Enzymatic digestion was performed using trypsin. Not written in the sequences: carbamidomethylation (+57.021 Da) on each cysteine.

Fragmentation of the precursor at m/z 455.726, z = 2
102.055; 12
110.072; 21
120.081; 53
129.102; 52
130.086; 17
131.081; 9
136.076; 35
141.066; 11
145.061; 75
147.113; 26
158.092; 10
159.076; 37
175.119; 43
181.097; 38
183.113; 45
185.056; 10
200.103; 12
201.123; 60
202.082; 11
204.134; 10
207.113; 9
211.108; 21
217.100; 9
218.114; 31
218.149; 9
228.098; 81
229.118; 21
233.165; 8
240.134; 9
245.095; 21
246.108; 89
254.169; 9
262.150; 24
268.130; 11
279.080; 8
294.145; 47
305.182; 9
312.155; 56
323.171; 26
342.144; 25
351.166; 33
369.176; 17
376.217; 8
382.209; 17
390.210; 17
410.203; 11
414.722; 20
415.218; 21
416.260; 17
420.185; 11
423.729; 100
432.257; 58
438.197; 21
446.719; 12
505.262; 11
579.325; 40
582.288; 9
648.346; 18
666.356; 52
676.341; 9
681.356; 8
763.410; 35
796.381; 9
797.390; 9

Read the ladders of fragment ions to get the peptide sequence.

Neutral precursor mass: 909.437 Da, from m/z 455.726 at charge 2+.

y series read C-terminus first; origin at water plus a proton (19.018):
y1 175.119: +156.101 = R
y2 262.150: +87.031 = S
y4 432.257: +170.107 = tentatively A + V, or G + L/I, order unknown
y5 579.325: +147.068 = F
y6 666.356: +87.031 = S
y7 763.410: +97.054 = P
What is left from the last y ion to MH+: 147.03 = M(+15.99)

What the steps support is M(+15.99)PSF(170.107 Da)SR; they leave the rest open.

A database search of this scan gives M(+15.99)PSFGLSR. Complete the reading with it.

GL accounts for the 170.107 gap (calc. 170.106).
Calculated mass 909.438 Da; observed 909.437 Da.

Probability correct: 0.99
Annotated peaks: 423.729 = precursor-CH4SO 2+ | 432.257 = y4 | 120.081 = immonium F | 666.356 = y6 | 175.119 = y1 | 579.325 = y5 | 181.097 = b2-CH4SO | 763.410 = y7 | 262.150 = y2 | 245.095 = b2 | 648.346 = y6-H2O | 382.209 = y7 2+ | 446.719 = precursor-H2O 2+ | 268.130 = b3-CH4SO | 158.092 = y1-NH3 | 217.100 = a2